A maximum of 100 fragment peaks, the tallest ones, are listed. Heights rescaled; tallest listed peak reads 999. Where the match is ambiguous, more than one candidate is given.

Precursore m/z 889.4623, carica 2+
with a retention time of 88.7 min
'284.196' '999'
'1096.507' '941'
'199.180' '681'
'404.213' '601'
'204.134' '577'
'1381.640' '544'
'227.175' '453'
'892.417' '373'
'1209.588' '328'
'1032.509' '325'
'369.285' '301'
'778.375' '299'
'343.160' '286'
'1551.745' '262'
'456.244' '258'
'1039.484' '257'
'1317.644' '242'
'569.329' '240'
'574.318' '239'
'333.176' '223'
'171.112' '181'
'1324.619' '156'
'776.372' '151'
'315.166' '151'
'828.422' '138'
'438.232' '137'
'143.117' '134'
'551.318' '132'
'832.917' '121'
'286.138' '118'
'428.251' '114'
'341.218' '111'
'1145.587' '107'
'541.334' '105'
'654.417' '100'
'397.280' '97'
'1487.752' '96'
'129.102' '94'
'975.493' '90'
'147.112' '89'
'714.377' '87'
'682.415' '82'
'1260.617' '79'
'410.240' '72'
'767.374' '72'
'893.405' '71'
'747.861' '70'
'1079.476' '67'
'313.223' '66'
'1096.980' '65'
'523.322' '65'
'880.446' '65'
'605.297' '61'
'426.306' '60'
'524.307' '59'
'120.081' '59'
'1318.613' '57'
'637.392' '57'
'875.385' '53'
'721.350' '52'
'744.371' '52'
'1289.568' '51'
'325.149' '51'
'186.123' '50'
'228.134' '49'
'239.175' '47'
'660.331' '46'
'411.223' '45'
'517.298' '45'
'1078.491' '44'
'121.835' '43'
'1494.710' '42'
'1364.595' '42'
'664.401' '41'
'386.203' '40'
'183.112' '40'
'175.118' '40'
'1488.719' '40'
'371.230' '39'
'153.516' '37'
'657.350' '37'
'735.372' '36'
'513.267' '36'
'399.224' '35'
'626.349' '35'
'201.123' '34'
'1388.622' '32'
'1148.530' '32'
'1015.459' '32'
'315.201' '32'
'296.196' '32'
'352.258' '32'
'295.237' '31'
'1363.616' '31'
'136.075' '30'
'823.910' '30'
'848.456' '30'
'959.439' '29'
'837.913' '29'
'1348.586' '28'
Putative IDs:
1. ILGLGDLGFNGM[+15.9949]GIAEGK (prob. 0.99)
Modifications: oxidation on M12
Chemical formula: C78H128N20O25S
Theoretical neutral mass: 1776.9080 Da
Precursor mass error: +1.1 ppm
Bonds covered: 17 of 17
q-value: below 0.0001
Neutral mass: 1776.910 Da
What each peak is: 284.20 b3, 1096.51 y11, 199.18 a2, 404.21 y4, 204.13 y2, 1381.64 y14, 227.18 b2, 892.42 y9, 1209.59 y12, 1032.51 y11-CH4SO, 369.29 a4, 778.38 y8, 343.16 int(GLGD), 1551.75 y16, 1039.48 y10, 1317.64 y14-CH4SO, 569.33 b6, 574.32 y6, 333.18 y3, 171.11 int(LG), 1324.62 y13, 776.37 y16²⁺, 315.17 y3-H2O, 828.42 y9-CH4SO, 143.12 int(LG-CO), 551.32 b6-H2O, 832.92 y17²⁺, 286.14 int(LGD), 341.22 int(LGLG), 1145.59 y12-CH4SO, 541.33 a6, 654.42 a7, 397.28 b4, 1487.75 y16-CH4SO, 129.10 y1-H2O, 975.49 y10-CH4SO, 147.11 y1, 714.38 y8-CH4SO, 682.42 b7, 1260.62 y13-CH4SO, 767.37 y16-H2O²⁺, 747.86 y15²⁺, 1079.48 y11-NH3, 880.45 p-H2O²⁺, 605.30 y12²⁺, 120.08 F immonium, 875.39 y9-NH3, 721.35 y7, 744.37 y16-CH4SO²⁺, 186.12 y2-H2O, 228.13 int(GLG), 517.30 y5, 1078.49 y11-H2O, 1494.71 y15, 664.40 b7-H2O, 386.20 y4-H2O, 657.35 y7-CH4SO, 399.22 int(LGDL), 1363.62 y14-H2O, 823.91 y17-H2O²⁺

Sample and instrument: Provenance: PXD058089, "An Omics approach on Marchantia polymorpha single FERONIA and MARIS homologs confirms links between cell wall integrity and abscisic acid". The analysed material came from Marchantia polymorpha. Sample details: run type: fraction series; material: thallus with rhizoids; pooled conditions: Tak-1, Tak-2, Mpfer-1, Mpmri-1; extract: strong cation exchange fractionation; fraction: SCX fraction 8. The digesting enzyme was trypsin. Fragmentation was carried out by HCD, with Q Exactive Plus as the instrument.